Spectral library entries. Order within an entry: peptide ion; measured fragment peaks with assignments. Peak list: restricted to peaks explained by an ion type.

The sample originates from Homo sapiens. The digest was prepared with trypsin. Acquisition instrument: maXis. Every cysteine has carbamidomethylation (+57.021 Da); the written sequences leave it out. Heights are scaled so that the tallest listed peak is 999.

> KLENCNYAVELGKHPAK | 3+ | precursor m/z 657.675
<mz>315.204</mz><i>92</i> <y3>
<mz>371.233</mz><i>45</i> <b3>
<mz>434.253</mz><i>42</i> <y4-H2O>
<mz>440.248</mz><i>28</i> <y8++>
<mz>452.262</mz><i>51</i> <y4>
<mz>488.715</mz><i>29</i> <b8-NH3++>
<mz>489.787</mz><i>48</i> <y9++>
<mz>546.764</mz><i>33</i> <b9++>
<mz>580.358</mz><i>40</i> <y5>
<mz>637.376</mz><i>361</i> <y6>
<mz>750.463</mz><i>228</i> <y7>
<mz>759.346</mz><i>142</i> <b6>
<mz>828.907</mz><i>50</i> <b14++>
<mz>861.498</mz><i>51</i> <y8-H2O>
<mz>879.502</mz><i>181</i> <y8>
<mz>922.414</mz><i>198</i> <b7>
<mz>978.582</mz><i>140</i> <y9>
<mz>993.446</mz><i>289</i> <b8>
<mz>1049.623</mz><i>111</i> <y10>
<mz>1092.522</mz><i>42</i> <b9>
<mz>1204.526</mz><i>58</i> <b10-NH3>
<mz>1221.549</mz><i>120</i> <b10>
<mz>1638.818</mz><i>161</i> <b14-H2O>
<mz>1711.837</mz><i>31</i> <y15-H2O>
<mz>1729.824</mz><i>89</i> <y15>
<mz>1971.015</mz><i>999</i> <precursor>
Certainty: 99%

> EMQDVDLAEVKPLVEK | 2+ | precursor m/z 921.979
<mz>258.147</mz><i>33</i> <y2-H2O>
<mz>276.155</mz><i>12</i> <y2>
<mz>371.134</mz><i>36</i> <b3-H2O>
<mz>375.223</mz><i>30</i> <y3>
<mz>439.252</mz><i>18</i> <PLVE internal>
<mz>504.182</mz><i>40</i> <b4>
<mz>563.343</mz><i>21</i> <y10++>
<mz>575.245</mz><i>39</i> <a5>
<mz>585.359</mz><i>130</i> <y5>
<mz>603.243</mz><i>17</i> <b5>
<mz>713.456</mz><i>12</i> <y6>
<mz>783.421</mz><i>31</i> <y14-NH3++>
<mz>812.513</mz><i>39</i> <y7>
<mz>902.392</mz><i>22</i> <b8>
<mz>941.563</mz><i>54</i> <y8>
<mz>1012.602</mz><i>56</i> <y9>
<mz>1031.420</mz><i>13</i> <b9>
<mz>1125.676</mz><i>50</i> <y10>
<mz>1130.499</mz><i>17</i> <b10>
<mz>1240.721</mz><i>119</i> <y11>
<mz>1339.789</mz><i>30</i> <y12>
<mz>1436.780</mz><i>27</i> <y13-H2O>
<mz>1696.842</mz><i>15</i> <b15>
<mz>1842.958</mz><i>999</i> <precursor>
Certainty: 99%